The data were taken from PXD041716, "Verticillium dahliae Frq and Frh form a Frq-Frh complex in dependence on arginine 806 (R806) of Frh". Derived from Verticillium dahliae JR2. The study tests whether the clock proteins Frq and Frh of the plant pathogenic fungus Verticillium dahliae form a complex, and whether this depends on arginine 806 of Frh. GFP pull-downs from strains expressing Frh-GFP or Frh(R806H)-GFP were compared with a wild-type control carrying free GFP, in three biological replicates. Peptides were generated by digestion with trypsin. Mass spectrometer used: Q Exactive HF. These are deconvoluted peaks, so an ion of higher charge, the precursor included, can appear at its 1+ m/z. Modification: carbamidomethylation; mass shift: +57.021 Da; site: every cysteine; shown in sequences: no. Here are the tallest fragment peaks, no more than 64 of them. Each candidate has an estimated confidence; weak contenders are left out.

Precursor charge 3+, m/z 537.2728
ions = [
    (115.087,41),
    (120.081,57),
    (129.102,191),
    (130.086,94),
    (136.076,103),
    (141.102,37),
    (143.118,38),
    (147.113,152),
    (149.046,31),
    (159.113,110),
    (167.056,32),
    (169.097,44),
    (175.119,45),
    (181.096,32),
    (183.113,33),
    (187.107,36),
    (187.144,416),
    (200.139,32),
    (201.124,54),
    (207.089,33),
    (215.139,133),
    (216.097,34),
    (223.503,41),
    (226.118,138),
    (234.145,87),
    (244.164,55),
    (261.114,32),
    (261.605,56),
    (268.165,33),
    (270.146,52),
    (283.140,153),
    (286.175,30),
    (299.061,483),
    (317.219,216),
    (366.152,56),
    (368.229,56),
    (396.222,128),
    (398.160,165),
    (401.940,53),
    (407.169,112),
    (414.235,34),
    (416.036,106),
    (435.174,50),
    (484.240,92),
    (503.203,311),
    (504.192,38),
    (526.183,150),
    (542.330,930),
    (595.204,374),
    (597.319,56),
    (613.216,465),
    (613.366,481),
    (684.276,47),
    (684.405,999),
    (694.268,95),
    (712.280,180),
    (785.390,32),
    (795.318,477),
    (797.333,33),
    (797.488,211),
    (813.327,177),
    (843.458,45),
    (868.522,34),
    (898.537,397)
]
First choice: HNGGCSVTIAAPQGLK, firm
Modified residues: only the fixed ones
Calculated monoisotopic mass: 1608.8042 Da
Matched intensity: 76%
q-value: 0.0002
Source protein: Enoyl reductase (ER) domain-containing protein (BJF96_g212, A0A2J8F1L9)
Measured neutral mass: 1608.797 Da
Marked peaks:
ion	m/z
y1-H2O+	129.10
y1-NH3+	130.09
int AP-CO	141.10
y1+	147.11
y3++	159.11
int AP	169.10
int VT-H2O	183.11
int SV	187.11
int TI-CO	187.14
int VT	201.12
int TI	215.14
int PQ	226.12
int TIA-H2O	268.17
int PQG	283.14
int TIA	286.18
y3+	317.22
b4+	366.15
int PQGL	396.22
b8-H2O++	398.16
b8++	407.17
b5+	526.18
y5+	542.33
b6-H2O+	595.20
b6+	613.22
y6+	613.37
y7+	684.41
b7-H2O+	694.27
b7+	712.28
b8-H2O+	795.32
y8+	797.49
b8+	813.33
y9+	898.54